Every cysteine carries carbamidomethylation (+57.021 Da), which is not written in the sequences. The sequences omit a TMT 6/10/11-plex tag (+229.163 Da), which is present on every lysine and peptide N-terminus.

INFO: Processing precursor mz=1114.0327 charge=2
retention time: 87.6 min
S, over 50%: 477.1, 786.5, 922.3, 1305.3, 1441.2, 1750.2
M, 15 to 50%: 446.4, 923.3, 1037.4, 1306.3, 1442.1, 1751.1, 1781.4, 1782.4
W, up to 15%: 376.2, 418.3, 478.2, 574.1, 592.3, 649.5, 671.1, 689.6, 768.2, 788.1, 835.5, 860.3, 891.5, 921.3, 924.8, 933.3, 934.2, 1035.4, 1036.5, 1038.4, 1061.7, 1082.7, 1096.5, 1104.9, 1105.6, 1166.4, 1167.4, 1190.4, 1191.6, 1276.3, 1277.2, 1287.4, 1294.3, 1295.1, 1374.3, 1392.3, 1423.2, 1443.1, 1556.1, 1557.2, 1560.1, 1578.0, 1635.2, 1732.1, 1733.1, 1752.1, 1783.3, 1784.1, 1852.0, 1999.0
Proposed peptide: SEPQDFQEDSWGDTK
Chance of being right: 99%
Formula: C91[13C]8H145N21[15N]2O35
Mass error: +1.2 ppm
Intensity explained: 67%
Backbone bonds with an ion: 12 of 14
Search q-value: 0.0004
Taxon: Mus musculus
Matched peaks:
376.2	y_1
418.3	a_2
446.4	b_2
477.1	y_2
478.2	y_2 M+1
574.1	y_3-H2O
592.3	y_3
649.5	y_4
671.1	b_4
768.2	b_5-H2O
786.5	b_5
835.5	y_5
891.5	y_13^2
922.3	y_6
923.3	y_6 M+1
933.3	b_6
934.2	b_6 M+1
1037.4	y_7
1038.4	y_7 M+1
1061.7	b_7
1104.9	precursor-H2O^2
1166.4	y_8
1167.4	y_8 M+1
1190.4	b_8
1191.6	b_8 M+1
1276.3	y_9-H2O
1287.4	b_9-H2O
1294.3	y_9
1295.1	y_9 M+1
1305.3	b_9
1306.3	b_9 M+1
1781.4	y_13
1782.4	y_13 M+1

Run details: Species in the dataset: Homo sapiens and Mus musculus. Digestion protease: trypsin. Fragmentation by CID. Fragment m/z values are accurate only to about 0.5.